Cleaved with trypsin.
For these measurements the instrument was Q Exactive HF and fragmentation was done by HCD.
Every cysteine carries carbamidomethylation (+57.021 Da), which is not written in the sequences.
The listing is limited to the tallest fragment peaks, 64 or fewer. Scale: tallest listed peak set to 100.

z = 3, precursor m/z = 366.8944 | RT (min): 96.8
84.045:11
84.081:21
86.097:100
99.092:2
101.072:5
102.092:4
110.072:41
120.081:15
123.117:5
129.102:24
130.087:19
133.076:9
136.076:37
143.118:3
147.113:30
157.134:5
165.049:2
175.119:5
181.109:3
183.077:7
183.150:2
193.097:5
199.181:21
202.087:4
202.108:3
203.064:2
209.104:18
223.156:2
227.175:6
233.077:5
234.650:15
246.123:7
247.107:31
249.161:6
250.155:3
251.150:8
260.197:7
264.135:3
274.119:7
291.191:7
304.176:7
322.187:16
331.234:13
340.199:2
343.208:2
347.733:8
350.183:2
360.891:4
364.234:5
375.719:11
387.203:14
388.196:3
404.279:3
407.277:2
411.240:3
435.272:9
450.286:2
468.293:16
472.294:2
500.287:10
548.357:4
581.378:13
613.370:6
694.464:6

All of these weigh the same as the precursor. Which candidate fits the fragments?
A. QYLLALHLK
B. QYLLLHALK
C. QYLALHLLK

(B)
Matching the b and y ions to the spectrum gives 7 for A, 10 for B and 5 for C.

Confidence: confident, 99%
Peak identities: 86.097 imm L/I; 110.072 imm H; 136.076 imm Y; 147.113 y1; 129.102 y1-H2O; 199.181 int. LL-CO; 84.081 imm K-NH3; 130.087 y1-NH3; 209.104 int. HA; 468.293 y4; 322.187 int. LHA; 234.650 y4(2+); 387.203 b3-H2O; 581.378 y5; 331.234 y3; 84.045 imm Q-NH3; 375.719 b6-H2O(2+); 500.287 b4-H2O; 435.272 int. LLHA; 347.733 y6(2+); 251.150 int. LH; 260.197 y2; 291.191 y5(2+); 274.119 b2-H2O; 694.464 y6; 227.175 int. LL; 613.370 b5-H2O; 101.072 a1; 364.234 int. LLH; 360.891 parent-H2O(3+); 411.240 b7-H2O(2+); 181.109 int. HA-CO; 264.135 a2; 404.279 y7(2+); 450.286 y4-H2O; 223.156 int. LH-CO